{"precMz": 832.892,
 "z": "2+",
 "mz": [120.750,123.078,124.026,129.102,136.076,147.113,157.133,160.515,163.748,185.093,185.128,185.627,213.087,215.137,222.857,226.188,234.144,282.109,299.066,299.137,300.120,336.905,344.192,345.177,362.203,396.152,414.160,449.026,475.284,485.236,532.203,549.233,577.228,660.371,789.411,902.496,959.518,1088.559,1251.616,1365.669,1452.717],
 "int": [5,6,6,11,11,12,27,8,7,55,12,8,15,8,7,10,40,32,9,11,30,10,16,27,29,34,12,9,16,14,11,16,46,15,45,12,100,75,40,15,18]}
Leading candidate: DPSNYEGIENAIQSK (99%)
Modified residues: none
Formula: C70H109N19O28
Bond coverage: 12 of 14
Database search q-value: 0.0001
Source protein: Probable Golgi SNAP receptor complex member 2 (LOC113493539, A0A7E5VGD6)
Neutral mass: 1663.769 Da
Order not fixed by the main ion series: D1-P2, N10-A11
Peaks accounted for: 129.102 (y1-H2O); 136.076 (Imm-Y); 147.113 (y1); 157.133 (int AI-CO); 185.093 (a2); 185.128 (int AI); 213.087 (b2); 234.144 (y2); 282.109 (b3-H2O); 299.137 (int PSN); 300.120 (b3); 344.192 (y3-H2O); 345.177 (y3-NH3); 362.203 (y3); 396.152 (b4-H2O); 414.160 (b4); 475.284 (y4); 549.233 (a5); 577.228 (b5); 660.371 (y6); 789.411 (y7); 902.496 (y8); 959.518 (y9); 1088.559 (y10); 1251.616 (y11); 1365.669 (y12); 1452.717 (y13)

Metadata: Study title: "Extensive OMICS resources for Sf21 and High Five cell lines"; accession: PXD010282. The study covers Spodoptera frugiperda and Trichoplusia ni. Sample details: strain: High Five; material: cells; extract: tryptic peptides, high pH reversed-phase prefractionated; method: MaxQuant Andromeda peak list, HCD FTMS. The digest was prepared with trypsin. Fragment peaks have been charge-reduced to 1+ wherever their charge could be determined.